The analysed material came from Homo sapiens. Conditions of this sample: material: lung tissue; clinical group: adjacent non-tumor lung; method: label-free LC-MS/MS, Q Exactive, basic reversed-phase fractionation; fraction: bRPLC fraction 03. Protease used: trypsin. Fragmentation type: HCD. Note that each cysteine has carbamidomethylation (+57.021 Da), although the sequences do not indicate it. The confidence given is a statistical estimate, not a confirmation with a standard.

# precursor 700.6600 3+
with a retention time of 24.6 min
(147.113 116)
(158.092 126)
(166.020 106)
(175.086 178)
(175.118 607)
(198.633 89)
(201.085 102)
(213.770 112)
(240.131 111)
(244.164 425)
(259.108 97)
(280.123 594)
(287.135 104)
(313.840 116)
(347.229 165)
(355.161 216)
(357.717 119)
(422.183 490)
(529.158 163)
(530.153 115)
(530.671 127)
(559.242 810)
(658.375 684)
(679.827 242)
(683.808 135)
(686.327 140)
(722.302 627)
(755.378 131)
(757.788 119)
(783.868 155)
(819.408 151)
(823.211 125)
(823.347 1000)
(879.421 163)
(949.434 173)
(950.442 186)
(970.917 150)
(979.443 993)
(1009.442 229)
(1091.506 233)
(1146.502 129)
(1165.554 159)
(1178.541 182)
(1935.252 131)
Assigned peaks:
175.118: y1
422.183: y3
559.242: y4
280.123: y4^2
722.302: y5
823.347: y6
1009.442: y8
683.808: y11^2
979.443: y16^2
287.135: b3
1091.506: b9
1178.541: b10
158.092: y1-17
970.917: y16-17^2
Leading candidate: (carb)-VGSQYRLEDSVTYHCSR
Probability correct: 0.99
Competing matches: none in contention
Monoisotopic mass: 2098.9491 Da | Mass error: +4.3 ppm | Matched intensity: 55% | Protein match: Complement factor B (CFB, P00751) | Residues: 177-193 | Precursor neutral mass: 2098.958 Da | Order not fixed by the main ion series: G2-S3, Q4-R6, L7-D9, C15-S16